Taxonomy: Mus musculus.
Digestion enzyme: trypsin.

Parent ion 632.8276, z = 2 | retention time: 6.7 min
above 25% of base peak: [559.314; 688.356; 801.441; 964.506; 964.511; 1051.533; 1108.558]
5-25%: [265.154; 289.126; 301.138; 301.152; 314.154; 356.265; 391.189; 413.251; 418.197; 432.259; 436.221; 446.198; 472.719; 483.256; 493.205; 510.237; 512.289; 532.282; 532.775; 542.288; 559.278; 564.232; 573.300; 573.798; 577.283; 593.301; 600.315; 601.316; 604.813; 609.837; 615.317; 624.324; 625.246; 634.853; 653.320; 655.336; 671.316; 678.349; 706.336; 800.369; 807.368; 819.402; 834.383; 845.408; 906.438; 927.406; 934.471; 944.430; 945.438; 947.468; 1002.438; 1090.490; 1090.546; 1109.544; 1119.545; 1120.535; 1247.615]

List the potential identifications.
[Carbamidomethyl]-VGSYLEQQGVK (fairly confident)

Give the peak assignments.
b3: 301.152
y4-H2O: 413.251
b4-H2O: 446.198
y5-NH3: 542.288
b5-H2O: 559.278
y5: 559.314
p-NH3²⁺: 624.324
y6: 688.356
b6: 706.336
y7: 801.441
b7: 834.383
b8-H2O: 944.430
b8-NH3: 945.438
y8-NH3: 947.468
y8: 964.511
b9-NH3: 1002.438
y9: 1051.533
y10-H2O: 1090.546
y10: 1108.558